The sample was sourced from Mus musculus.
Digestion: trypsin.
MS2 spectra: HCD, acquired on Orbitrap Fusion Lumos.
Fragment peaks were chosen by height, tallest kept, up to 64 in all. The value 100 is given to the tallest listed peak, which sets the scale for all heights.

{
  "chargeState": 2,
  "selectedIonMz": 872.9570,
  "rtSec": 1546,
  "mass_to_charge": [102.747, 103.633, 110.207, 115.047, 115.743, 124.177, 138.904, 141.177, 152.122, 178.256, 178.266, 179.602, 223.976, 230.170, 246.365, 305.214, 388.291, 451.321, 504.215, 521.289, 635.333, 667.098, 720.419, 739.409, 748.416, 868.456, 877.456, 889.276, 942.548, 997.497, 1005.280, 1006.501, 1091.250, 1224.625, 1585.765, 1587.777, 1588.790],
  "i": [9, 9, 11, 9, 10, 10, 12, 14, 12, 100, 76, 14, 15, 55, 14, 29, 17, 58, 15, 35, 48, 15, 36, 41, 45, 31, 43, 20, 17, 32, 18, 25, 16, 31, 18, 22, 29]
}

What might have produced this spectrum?
(tmtpro)-TDNIEEC(cam)QK(tmtpro), high, 99%

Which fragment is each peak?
{"305.214": "whole tag", "451.321": "y1", "521.289": "b2", "635.333": "b3", "720.419": "a4", "739.409": "y3", "748.416": "b4", "868.456": "y4", "877.456": "b5", "997.497": "y5", "1006.501": "b6", "1224.625": "y7"}

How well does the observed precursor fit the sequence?
Theoretical m/z = 872.9552, thus error = +2.1 ppm.

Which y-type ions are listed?
y1, y3, y4, y5 and y7.

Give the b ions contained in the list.
b2, b3, b4, b5 and b6.